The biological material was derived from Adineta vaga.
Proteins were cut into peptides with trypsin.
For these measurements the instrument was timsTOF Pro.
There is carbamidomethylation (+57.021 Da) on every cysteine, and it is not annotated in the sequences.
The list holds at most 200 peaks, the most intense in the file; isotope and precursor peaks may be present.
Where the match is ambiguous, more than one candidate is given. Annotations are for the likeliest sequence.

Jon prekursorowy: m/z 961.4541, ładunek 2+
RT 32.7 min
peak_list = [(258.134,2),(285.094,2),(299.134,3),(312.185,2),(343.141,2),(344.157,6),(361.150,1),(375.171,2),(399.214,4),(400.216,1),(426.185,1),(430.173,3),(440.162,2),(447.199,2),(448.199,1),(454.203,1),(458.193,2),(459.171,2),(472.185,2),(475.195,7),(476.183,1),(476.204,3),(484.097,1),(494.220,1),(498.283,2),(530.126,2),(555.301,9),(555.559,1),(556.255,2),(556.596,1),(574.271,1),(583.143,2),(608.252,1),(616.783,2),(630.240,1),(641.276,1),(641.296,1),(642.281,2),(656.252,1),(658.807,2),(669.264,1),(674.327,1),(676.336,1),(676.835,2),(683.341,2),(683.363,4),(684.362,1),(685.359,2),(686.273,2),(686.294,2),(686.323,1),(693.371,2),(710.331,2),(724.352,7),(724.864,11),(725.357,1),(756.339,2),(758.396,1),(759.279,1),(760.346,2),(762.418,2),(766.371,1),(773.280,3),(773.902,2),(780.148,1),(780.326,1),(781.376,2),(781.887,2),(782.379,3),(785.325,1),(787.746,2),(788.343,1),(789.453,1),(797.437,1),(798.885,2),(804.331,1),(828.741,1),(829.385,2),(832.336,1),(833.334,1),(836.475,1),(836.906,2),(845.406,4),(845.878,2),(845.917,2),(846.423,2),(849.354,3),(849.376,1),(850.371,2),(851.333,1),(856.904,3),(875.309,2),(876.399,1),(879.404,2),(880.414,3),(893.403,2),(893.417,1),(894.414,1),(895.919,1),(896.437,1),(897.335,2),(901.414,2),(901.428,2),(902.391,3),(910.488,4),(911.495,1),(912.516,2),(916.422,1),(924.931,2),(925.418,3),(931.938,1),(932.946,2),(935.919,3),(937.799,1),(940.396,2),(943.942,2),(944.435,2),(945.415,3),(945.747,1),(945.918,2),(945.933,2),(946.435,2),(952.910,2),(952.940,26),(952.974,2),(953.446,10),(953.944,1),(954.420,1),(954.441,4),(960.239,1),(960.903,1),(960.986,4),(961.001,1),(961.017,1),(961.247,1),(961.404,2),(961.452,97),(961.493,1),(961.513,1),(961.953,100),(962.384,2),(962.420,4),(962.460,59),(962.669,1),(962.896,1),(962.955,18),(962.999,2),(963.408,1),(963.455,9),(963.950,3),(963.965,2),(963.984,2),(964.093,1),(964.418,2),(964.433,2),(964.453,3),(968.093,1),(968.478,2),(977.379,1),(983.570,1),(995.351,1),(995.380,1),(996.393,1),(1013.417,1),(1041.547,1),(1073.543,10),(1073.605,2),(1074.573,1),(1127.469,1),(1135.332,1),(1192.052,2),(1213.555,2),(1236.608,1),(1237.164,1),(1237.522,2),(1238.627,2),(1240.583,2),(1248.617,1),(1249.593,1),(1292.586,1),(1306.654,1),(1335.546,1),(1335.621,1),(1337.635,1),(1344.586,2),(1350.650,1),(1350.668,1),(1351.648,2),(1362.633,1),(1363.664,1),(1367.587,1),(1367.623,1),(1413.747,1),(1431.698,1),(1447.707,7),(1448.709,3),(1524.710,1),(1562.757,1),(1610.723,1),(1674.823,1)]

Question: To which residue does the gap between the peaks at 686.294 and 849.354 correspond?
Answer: Gap 163.060: tyrosine (Y), residue mass 163.063.

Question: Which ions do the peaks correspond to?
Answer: 399.21 y3 +SHR | 498.28 y4 +V | 555.30 y5 +G | 683.36 y6 +Q | 910.49 y8 +NL | 1073.54 y9 +Y | 1236.61 y10 +Y | 1350.65 y11 +N | 1447.71 y12 +P | 724.35 y12++ | 781.38 y13++ +N | 845.41 y14++ +Q | 895.92 y15++ +T | 361.15 b3 +MTQ | 475.20 b4 +N | 686.29 b6 +PN | 849.35 b7 +Y | 1367.62 b11 | 1610.72 b14 +GVS | 836.91 y14-NH3++ | 343.14 b3-H2O | 669.26 b6-NH3 | 832.34 b7-NH3 | 995.38 b8-NH3 | 447.20 a4 | 952.94 precursor-NH3++ | 961.45 precursor++ | 344.16 internal-TQN | 454.20 internal-QNPN | 400.22 y3 isotope | 684.36 y6 isotope | 833.33 b7-NH3 isotope | 911.50 y8 isotope | 953.45 precursor-NH3++ isotope | 953.94 precursor-NH3++ 2nd isotope | 961.95 precursor++ isotope | 962.46 precursor++ 2nd isotope | 962.96 precursor++ 3rd isotope | 1351.65 y11 isotope | 1448.71 y12 isotope

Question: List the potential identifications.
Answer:
1. MTQNPNYYNLQGVSHR - 99%

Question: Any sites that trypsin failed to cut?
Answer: Zero missed sites.

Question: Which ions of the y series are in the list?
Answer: y3, y4, y5, y6, y8, y9, y10, y11, y12, y13, y14 and y15.